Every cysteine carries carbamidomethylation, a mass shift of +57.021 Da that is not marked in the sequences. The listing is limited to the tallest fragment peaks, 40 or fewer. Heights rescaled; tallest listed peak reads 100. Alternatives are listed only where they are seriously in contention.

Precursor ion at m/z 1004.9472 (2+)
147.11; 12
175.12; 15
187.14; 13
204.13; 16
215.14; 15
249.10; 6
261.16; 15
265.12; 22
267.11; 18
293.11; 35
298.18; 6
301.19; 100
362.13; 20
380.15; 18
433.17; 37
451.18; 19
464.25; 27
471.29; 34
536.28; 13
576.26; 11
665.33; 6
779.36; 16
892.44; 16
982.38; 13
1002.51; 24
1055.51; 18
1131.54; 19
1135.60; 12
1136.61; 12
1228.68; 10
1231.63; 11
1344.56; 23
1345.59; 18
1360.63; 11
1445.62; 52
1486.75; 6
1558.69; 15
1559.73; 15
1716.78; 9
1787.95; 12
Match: YESAITCEYLDEAYPGK
Assignment confidence: confident
PTMs: only the fixed ones | Chemical formula: C89H129N19O32S | Calculated mass: 2007.8772 Da | From protein: Glutathione S-transferase omega-1 (GSTO1, P78417) | Location: 84-100 | Organism: Homo sapiens | Observed mass: 2007.880 Da
Peak labels: 147.11 (y_1) | 204.13 (y_2) | 301.19 (y_3) | 464.25 (y_4) | 779.36 (y_7) | 892.44 (y_8) | 1055.51 (y_9) | 1344.56 (y_11) | 1445.62 (y_12) | 1558.69 (y_13) | 1716.78 (y_15) | 293.11 (b_2) | 380.15 (b_3) | 451.18 (b_4) | 1345.59 (b_11) | 362.13 (b_3-18) | 433.17 (b_4-18) | 265.12 (a_2) | 187.14 (internal IT-28) | 215.14 (internal IT)

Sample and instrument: Organism(s): Homo sapiens. Conditions of this sample: run type: fraction series; strain: Hep3B; material: cells; health: hepatocellular carcinoma; method: Q Exactive, data-dependent LC-MS/MS; fraction: fraction 22. The spectra were recorded with HCD fragmentation.